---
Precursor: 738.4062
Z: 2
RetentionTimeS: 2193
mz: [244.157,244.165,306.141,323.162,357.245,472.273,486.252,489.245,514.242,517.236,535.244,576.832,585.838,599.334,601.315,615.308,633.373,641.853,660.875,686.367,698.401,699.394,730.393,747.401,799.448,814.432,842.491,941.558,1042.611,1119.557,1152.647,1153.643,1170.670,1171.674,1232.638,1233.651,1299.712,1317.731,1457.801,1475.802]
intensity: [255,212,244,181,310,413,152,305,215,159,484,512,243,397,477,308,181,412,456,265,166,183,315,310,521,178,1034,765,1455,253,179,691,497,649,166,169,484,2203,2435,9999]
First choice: SAFQTVIKEDLPK (near certain)
Calculated mass: 1474.8031 Da
Precursor mass error: -3.6 ppm
Intensity explained: 77%
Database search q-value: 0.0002
From protein: Laminin subunit alpha-3 (Lama3, Q61789)
Position in protein: 2199-2211
Order taken from the database: S1-A2, P12-K13
Peak annotations: 244.165: y_2, 357.245: y_3, 472.273: y_4, 601.315: y_5, 842.491: y_7, 941.558: y_8, 1042.611: y_9, 1170.670: y_10, 585.838: y_10²⁺, 1317.731: y_11, 306.141: b_3, 535.244: b_5, 747.401: b_7, 1119.557: b_10, 1232.638: b_11, 1152.647: y_10-H2O, 1153.643: y_10-NH3, 576.832: y_10-H2O²⁺, 1299.712: y_11-H2O, 686.367: y_12-NH3²⁺, 517.236: b_5-H2O, 1475.802: prec, 486.252: int. IKED, 1171.674: y_10 M+1, 1233.651: b_11 M+1

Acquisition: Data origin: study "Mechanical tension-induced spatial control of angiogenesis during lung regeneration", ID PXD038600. Material from Mus musculus was analysed. Decellularized lung ECM solubilized in SDS/Tris/DTT, sonicated, cleaned by stacking gel, 200 µg protein reduced, alkylated, trypsin-digested, C18-desalted; LC-MS/MS on Q Exactive HF. Experimental condition: strain: C57BL/6; material: lung; extract: extracellular matrix. The digestion used trypsin. Instrument | Q Exactive HF.